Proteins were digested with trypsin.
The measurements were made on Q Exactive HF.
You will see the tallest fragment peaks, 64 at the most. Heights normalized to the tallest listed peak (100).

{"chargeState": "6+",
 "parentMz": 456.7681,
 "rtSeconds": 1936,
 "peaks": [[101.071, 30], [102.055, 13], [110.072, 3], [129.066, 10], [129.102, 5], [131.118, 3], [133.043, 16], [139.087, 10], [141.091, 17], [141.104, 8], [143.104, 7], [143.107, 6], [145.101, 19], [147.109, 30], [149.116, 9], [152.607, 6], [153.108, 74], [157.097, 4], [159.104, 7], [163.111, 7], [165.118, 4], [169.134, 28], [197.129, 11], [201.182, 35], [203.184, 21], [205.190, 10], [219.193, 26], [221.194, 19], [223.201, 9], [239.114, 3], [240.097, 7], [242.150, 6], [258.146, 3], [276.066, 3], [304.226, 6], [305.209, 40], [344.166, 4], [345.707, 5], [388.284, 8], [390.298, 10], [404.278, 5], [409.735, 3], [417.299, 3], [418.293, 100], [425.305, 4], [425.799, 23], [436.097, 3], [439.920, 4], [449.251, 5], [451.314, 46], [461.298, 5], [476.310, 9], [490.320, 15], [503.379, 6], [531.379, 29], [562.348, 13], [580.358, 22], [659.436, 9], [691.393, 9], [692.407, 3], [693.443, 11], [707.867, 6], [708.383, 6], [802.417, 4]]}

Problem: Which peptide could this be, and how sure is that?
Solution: [+304.2054]-LK[+304.2054]EC[+57.0215]C[+57.0215]DK[+304.2054]PVLEK[+304.2054]
Confidence in the match: high
Other candidates: none close

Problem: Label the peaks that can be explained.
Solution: 102.055 -> E immonium, 133.043 -> C(cam) immonium, 305.209 -> intact tag, 390.298 -> a1, 418.293 -> b1, 425.799 -> b2²⁺, 451.314 -> y1, 490.320 -> b3²⁺, 562.348 -> y2-H2O, 580.358 -> y2, 693.443 -> y3, 707.867 -> b6²⁺

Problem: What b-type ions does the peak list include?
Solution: b1, b2, b3 and b6.

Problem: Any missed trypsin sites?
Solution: Missed after K2; count 1.

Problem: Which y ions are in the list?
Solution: y1, y2 and y3.